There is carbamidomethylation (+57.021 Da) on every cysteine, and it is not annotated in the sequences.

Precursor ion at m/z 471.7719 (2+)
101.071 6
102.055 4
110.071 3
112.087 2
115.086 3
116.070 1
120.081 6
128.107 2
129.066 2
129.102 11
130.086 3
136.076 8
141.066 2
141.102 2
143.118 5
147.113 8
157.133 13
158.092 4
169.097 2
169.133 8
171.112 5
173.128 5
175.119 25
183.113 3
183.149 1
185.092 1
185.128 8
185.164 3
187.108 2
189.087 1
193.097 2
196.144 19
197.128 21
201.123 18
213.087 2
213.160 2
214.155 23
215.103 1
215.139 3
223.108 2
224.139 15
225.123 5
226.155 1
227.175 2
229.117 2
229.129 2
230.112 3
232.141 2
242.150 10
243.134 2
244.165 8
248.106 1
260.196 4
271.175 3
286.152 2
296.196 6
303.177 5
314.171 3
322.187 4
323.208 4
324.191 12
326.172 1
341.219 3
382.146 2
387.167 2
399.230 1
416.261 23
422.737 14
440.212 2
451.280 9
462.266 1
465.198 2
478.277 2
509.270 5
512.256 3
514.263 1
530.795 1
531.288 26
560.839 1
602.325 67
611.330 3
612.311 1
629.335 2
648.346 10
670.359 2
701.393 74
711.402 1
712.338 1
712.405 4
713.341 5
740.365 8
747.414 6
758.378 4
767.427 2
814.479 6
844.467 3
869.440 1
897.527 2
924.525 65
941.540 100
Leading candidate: QLVADIQR (prob. 99%)
PTMs: none
Elemental formula: C40H71N13O13
Theoretical neutral mass: 941.5294 Da
Mass error: -0.2 ppm
Share of listed intensity explained: 40%
Bonds covered: 7 of 7
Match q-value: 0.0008
Residues the ladder does not order: none
Fragment assignments: 701.39: y6 | 602.33: y5 | 531.29: y4 | 175.12: y1 | 416.26: y3 | 214.16: a2 | 224.14: b2-H2O | 324.19: b3-NH3 | 242.15: b2 | 101.07: a1 | 814.48: y7 | 509.27: b5-H2O | 303.18: y2 | 225.12: b2-NH3 | 323.21: b3-H2O | 158.09: y1-NH3 | 341.22: b3 | 112.09: Imm-R-NH3 | 286.15: y2-NH3 | 399.23: y3-NH3 | 514.26: y4-NH3

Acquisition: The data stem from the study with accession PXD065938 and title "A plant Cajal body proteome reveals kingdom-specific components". The sample derives from Nicotiana benthamiana. Experimental condition: material: leaf nuclear fractions and isolated Cajal bodies; extract: fluorescence-activated sorted nuclei and particles, crosslink reversed; method: label-free, Orbitrap Exploris 480, top20 HCD; pooled peak list. enzyme=trypsin. Note that fragments of known charge are reported as if singly charged.